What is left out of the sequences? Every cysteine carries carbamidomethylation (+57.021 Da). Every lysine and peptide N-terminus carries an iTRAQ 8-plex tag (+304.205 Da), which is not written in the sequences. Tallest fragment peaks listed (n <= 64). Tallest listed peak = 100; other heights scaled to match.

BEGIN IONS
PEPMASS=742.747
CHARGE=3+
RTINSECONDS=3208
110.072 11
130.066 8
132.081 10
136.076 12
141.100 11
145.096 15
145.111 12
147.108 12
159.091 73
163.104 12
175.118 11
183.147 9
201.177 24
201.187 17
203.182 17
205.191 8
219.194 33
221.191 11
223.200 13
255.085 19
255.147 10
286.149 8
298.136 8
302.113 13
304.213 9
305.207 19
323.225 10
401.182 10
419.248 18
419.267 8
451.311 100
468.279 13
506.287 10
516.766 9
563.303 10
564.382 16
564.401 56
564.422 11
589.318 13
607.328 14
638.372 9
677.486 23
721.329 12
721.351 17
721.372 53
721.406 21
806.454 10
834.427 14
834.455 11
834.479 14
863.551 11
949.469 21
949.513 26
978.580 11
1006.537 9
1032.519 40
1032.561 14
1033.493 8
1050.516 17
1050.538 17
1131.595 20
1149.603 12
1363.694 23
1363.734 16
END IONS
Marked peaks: y1 +K = 451.311, y2 +I = 564.401, y3 +L = 677.486, y4 +W = 863.551, y5 +D = 978.580, b1 +N = 419.248, b2 +S = 506.287, b3 +T = 607.328, b4 +N = 721.372, b5 +I = 834.455, b6 +D = 949.469, b7 +T = 1050.538, b8 +V = 1149.603, b10 +VD = 1363.694, b3-H2O = 589.318, b7-H2O = 1032.519, b7-NH3 = 1033.493, b8-H2O = 1131.595, DW internal = 302.113, immonium W = 159.091
Match: NSTNIDTVVDWLIK - 99%
Modified residues: only the fixed ones; Chemical formula: C86[13C]14H164N24[15N]2O30; Protein match: ADP-ribosylation factor-like protein (DS421_19g673460, A0A6B9VFE2); Position in protein: 167-180; Species: Arachis hypogaea; Neutral mass: 2225.219 Da

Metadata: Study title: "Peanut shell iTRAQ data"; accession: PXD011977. The biological source of the sample is Arachis hypogaea. The sample: run type: fraction series; material: shell; extract: high-pH reversed-phase peptide fraction; itraq channels: mixed treatment conditions. Peptides were produced with trypsin as the protease. Spectra from TripleTOF 5600.